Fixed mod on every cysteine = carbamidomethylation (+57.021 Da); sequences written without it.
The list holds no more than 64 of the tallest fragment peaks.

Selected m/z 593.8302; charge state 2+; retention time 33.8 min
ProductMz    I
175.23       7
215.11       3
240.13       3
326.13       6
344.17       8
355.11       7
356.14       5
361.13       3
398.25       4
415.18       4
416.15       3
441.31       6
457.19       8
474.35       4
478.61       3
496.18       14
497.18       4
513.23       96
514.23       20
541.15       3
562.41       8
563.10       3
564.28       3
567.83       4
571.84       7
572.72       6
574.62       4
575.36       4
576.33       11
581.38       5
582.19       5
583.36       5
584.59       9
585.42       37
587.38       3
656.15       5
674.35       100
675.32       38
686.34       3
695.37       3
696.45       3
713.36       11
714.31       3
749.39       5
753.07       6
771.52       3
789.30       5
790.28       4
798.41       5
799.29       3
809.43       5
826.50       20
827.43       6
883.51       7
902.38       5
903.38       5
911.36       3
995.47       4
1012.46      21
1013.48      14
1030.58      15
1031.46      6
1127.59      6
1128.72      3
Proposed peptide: RQLDSIIGER
P(correct): 99%
Modified residues: none | Chemical formula: C49H87N17O17 | Precursor mass error: -0.6 ppm | Cleavages seen: 8 of 9 | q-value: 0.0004 | Order not fixed by the main ion series: Q2-L3
Matched peaks: y1 (175.23) | y3-17 (344.17) | y3 (361.13) | b3 (398.25) | y4-17 (457.19) | y4 (474.35) | b4-17 (496.18) | b4-17 M+1 (497.18) | b4 (513.23) | b4 M+1 (514.23) | b5-17 (583.36) | precursor-18^2 (584.59) | y5 (587.38) | y6 (674.35) | y6 M+1 (675.32) | b6-18 (695.37) | b6-17 (696.45) | b6 (713.36) | b6 M+1 (714.31) | b7-17 (809.43) | b7 (826.50) | b7 M+1 (827.43) | b8 (883.51) | b9-17 (995.47) | b9 (1012.46) | y9 (1030.58) | y9 M+1 (1031.46)

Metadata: Organism: Mus musculus. Sample conditions: treatment: pulsed SILAC heavy lysine diet. The digesting enzyme was trypsin. MS2 fragmentation method: CID. Low-resolution MS/MS; allow 0.5 m/z on fragment masses.